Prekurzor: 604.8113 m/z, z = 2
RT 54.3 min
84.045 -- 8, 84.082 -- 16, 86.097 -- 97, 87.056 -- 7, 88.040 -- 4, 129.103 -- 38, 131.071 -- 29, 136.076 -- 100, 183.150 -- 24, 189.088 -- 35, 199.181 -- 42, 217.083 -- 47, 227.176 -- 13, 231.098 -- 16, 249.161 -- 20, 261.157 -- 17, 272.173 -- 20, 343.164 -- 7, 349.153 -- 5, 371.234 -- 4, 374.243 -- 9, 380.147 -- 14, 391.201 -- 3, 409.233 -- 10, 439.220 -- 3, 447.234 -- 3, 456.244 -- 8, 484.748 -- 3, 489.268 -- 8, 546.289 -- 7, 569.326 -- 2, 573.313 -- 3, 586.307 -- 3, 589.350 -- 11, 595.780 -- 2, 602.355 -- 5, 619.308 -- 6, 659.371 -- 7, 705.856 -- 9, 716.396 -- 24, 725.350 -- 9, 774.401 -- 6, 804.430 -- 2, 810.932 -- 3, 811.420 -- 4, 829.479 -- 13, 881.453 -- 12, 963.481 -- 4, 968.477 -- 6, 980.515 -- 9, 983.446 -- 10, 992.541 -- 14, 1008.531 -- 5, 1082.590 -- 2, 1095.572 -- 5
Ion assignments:
261.16  y2
374.24  y3
489.27  y4
602.36  y5
716.40  y6
829.48  y7
992.54  y8
217.08  b2
380.15  b3
129.10  y1-18
189.09  a2
343.16  int. NLD
391.20  int. YIN
456.24  int. INLD
84.05  imm. E-18
84.08  imm. K-17
86.10  imm. L/I
87.06  imm. N
88.04  imm. D
136.08  imm. Y
Rank 1: SEYINLDINK (99%)
Chemical formula: C53H85N13O19 | Theoretical neutral mass: 1207.6085 Da | Precursor error: -0.3 ppm | Matched intensity: 60% | Neutral mass: 1207.608 Da | Order not fixed by the main ion series: S1-E2, N9-K10

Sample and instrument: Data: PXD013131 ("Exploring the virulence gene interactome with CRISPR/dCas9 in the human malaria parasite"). Sample: Plasmodium falciparum 3D7. Sample conditions: strain: 3D7. Digestion: trypsin. These are HCD spectra acquired on Q Exactive HF-X.